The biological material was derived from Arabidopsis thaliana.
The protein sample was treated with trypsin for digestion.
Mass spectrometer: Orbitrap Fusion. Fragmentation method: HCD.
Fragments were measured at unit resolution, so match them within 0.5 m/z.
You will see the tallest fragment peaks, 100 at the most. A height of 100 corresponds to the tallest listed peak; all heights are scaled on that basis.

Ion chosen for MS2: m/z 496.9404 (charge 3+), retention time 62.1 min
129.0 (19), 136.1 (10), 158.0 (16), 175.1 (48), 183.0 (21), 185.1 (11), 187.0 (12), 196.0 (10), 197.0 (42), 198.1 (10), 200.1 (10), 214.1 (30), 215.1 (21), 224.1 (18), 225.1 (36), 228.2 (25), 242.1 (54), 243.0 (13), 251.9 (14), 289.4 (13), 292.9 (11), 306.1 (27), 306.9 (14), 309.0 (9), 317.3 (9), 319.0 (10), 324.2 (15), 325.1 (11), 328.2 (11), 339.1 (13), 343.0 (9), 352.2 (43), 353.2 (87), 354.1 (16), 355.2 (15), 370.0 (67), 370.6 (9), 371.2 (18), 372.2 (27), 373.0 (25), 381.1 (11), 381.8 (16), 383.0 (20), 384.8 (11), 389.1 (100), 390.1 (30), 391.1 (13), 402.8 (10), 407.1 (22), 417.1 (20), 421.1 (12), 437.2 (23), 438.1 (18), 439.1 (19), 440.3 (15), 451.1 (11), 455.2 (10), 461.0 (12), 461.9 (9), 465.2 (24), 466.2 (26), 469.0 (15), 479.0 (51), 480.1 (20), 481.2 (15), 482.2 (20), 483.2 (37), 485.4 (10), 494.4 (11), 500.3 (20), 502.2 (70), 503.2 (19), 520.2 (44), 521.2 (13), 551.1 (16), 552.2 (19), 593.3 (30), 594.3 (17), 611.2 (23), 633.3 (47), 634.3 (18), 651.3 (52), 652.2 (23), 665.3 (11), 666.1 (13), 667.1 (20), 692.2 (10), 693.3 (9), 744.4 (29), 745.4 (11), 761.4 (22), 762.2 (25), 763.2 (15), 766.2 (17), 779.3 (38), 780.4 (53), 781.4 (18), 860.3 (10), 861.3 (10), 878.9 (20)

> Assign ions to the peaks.
  175.1 y1 +R
  306.1 y2 +M
  407.1 y3 +T
  520.2 y4 +L
  651.3 y5 +M
  779.3 y6 +Q
  242.1 b2 +QL
  370.0 b3 +Q
  483.2 b4 +L
  611.2 b5 +Q
  485.4 b8++ +VQM
  158.0 y1-NH3
  224.1 b2-H2O
  225.1 b2-NH3
  352.2 b3-H2O
  466.2 b4-NH3
  593.3 b5-H2O
  214.1 a2
  521.2 y4 isotope
  652.2 y5 isotope

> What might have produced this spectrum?
QLQLQVQMLTMR (0.99)

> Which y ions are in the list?
y1, y2, y3, y4, y5 and y6.